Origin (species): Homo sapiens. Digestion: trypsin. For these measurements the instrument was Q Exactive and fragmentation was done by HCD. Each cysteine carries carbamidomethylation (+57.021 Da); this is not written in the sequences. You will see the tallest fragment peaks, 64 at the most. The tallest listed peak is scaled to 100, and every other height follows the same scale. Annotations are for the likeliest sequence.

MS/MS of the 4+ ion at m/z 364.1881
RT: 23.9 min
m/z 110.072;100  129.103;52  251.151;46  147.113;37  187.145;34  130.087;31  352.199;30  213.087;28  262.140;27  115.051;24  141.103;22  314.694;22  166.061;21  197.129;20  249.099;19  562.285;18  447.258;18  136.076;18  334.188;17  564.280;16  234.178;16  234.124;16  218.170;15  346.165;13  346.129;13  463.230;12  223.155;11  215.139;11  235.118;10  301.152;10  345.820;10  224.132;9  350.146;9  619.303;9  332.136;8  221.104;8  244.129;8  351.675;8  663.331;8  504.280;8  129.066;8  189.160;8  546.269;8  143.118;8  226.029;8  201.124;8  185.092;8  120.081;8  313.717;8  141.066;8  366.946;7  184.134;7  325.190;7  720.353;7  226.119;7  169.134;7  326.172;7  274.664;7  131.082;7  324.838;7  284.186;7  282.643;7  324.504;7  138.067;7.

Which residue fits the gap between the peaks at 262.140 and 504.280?
A residue mass of 242.138, that of lysine (K) with a diglycine remnant of ubiquitin, matches the observed gap of 242.140.

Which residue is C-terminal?
Lysine, i.e. K.

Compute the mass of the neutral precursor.
Neutral mass = 4 × (m/z − 1.00728) = 1452.723 Da.

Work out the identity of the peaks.
110.072 immonium H, 129.103 y1-H2O, 147.113 y1, 187.145 a2, 130.087 y1-NH3, 352.199 b3, 262.140 y2, 197.129 b2-H2O, 334.188 b3-H2O, 564.280 b5, 463.230 internal-LHPD, 215.139 b2, 301.152 y4-H2O 2+, 350.146 internal-HPD, 619.303 y4, 244.129 y2-H2O, 351.675 y5-H2O 2+, 504.280 y3, 546.269 b5-H2O, 720.353 y5, 326.172 internal-PDL, 282.643 b5 2+

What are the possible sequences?
TLHPDLGTDK(+114.04)DK (0.99)

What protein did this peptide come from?
L-lactate dehydrogenase A chain (LDHA, P00338), residues 213 to 224.

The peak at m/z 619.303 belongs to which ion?
The annotation at m/z 619.303 is y4, which stands for the last 4 residues (DKDK), charge 1+.

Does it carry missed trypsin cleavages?
Zero missed sites.

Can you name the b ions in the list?
b2, b3 and b5.